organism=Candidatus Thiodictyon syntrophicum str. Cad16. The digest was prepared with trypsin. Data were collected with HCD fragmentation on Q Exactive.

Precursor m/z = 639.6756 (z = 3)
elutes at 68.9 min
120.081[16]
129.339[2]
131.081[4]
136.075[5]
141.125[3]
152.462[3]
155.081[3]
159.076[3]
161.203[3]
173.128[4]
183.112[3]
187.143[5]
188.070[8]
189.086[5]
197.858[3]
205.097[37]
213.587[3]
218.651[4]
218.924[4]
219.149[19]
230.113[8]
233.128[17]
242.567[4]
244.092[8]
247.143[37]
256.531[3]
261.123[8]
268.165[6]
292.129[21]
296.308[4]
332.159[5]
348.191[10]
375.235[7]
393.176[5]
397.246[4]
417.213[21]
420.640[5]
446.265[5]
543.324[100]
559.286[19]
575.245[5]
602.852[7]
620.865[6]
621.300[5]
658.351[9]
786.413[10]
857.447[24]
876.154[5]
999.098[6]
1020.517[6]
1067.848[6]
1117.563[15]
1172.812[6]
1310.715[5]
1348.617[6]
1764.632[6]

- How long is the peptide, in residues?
  A total of 18 residues.

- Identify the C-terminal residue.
  The residue is arginine (R).

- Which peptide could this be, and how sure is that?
  SALTQVSLPYAQDPAVTR
ID confidence: very strong, 99%

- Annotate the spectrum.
  131.081 (a2) | 136.075 (imm. Y) | 159.076 (b2) | 268.165 (int PAV) | 332.159 (int PYA) | 375.235 (y3) | 397.246 (int VSLP) | 543.324 (y5) | 559.286 (y10^2) | 575.245 (int PYAQD) | 658.351 (y6) | 786.413 (y7) | 857.447 (y8) | 1020.517 (y9) | 1117.563 (y10)

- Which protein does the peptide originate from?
  Nucleotide-binding protein (THSYN_32490, A0A2K8UJA9), residues 357 to 374.

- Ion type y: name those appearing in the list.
  y3, y5, y6, y7, y8, y9 and y10.